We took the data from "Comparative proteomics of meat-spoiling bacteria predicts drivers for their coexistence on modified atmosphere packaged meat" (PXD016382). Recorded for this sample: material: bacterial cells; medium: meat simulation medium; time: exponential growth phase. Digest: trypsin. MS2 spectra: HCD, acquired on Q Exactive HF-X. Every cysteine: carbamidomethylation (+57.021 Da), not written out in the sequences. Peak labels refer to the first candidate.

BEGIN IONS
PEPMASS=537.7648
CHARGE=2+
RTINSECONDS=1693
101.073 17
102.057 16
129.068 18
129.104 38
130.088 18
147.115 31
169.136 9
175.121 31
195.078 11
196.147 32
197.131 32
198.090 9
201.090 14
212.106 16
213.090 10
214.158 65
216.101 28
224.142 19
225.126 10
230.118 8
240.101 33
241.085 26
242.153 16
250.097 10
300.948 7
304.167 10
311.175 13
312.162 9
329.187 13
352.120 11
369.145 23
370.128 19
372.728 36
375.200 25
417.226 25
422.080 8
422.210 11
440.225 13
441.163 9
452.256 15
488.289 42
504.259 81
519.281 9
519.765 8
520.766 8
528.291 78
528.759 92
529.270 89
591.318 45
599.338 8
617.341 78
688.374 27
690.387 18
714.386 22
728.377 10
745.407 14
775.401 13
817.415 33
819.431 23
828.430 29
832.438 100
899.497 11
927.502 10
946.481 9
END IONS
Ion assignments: 101.073 a1, 102.057 immonium E, 175.121 y1, 230.118 a2, 240.101 b2-18, 241.085 b2-17, 304.167 y2, 369.145 b3-18, 370.128 b3-17, 375.200 y3, 441.163 b4-17, 488.289 y4, 528.759 precursor-18^2+, 617.341 y5, 688.374 y6, 817.415 y7
Suggested sequence: QEEAELAER (99%)
Mods: none
Mass error: +15.0 ppm
Backbone bonds with an ion: 7 of 8
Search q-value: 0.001
Taxon: Carnobacterium divergens
Neutral mass: 1073.515 Da
Stretches of unproven order: Q1-E2
Probably co-isolated: QISQLSGGQR, charge 2, m/z 537.30; its peaks: 242.153 b2, 329.187 b3, 417.226 y4, 504.259 y5, 714.386 b7, 745.407 y7, 832.438 y8